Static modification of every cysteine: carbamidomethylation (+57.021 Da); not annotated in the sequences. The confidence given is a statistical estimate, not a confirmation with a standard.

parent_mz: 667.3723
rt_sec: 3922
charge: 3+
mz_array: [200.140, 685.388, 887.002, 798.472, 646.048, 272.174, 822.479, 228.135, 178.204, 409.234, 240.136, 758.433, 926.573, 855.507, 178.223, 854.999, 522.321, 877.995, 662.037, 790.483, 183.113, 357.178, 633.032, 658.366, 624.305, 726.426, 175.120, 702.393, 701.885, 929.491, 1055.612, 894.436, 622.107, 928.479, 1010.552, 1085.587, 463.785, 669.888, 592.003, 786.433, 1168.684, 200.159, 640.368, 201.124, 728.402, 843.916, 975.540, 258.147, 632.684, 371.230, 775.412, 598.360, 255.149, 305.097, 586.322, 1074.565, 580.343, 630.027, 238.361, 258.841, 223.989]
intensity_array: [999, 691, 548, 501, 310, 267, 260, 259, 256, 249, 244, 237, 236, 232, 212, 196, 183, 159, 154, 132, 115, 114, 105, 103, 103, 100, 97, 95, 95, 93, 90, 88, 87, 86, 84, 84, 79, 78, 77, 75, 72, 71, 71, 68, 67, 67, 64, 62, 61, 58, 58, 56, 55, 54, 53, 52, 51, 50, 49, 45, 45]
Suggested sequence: NIEKISM(+15.99)LEKIYIHPR
Estimated confidence: confident
PTMs: oxidation on M7
Error: +1.3 ppm
Explained intensity: 75%
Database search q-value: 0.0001
Measured neutral mass: 1999.095 Da
Peak labels: 175.12 [y1], 183.11 [int(IS-H2O)], 200.14 [a2], 201.12 [int(IS)], 228.14 [b2], 240.14 [int(EK-H2O)], 255.15 [y2-NH3], 258.15 [int(EK)], 272.17 [y2], 357.18 [b3], 371.23 [int(IEK)], 409.23 [y3], 463.79 [y7++], 522.32 [y4], 580.34 [b5-H2O], 598.36 [b5], 646.05 [parent-CH4SO+++], 658.37 [b11++], 669.89 [y11-CH4SO++], 685.39 [b6], 701.89 [y11++], 702.39 [y11++ isotope], 726.43 [y12-CH4SO++], 758.43 [y12++], 798.47 [y6], 822.48 [y13++], 855.00 [y14-CH4SO++], 855.51 [y14-CH4SO++ isotope], 878.00 [y14-H2O++], 887.00 [y14++], 926.57 [y7], 928.48 [b8-NH3], 1055.61 [y8], 1074.57 [b9], 1168.68 [y9]

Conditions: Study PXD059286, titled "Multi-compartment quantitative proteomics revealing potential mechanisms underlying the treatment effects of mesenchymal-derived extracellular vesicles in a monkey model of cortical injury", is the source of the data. Biological source: Macaca mulatta. Sample conditions: material: depleted plasma; health: cortical injury of primary motor cortex; time: 14 days after injury (before second infusion). The digesting enzyme was trypsin. Spectra were recorded on Orbitrap Fusion Lumos using HCD fragmentation.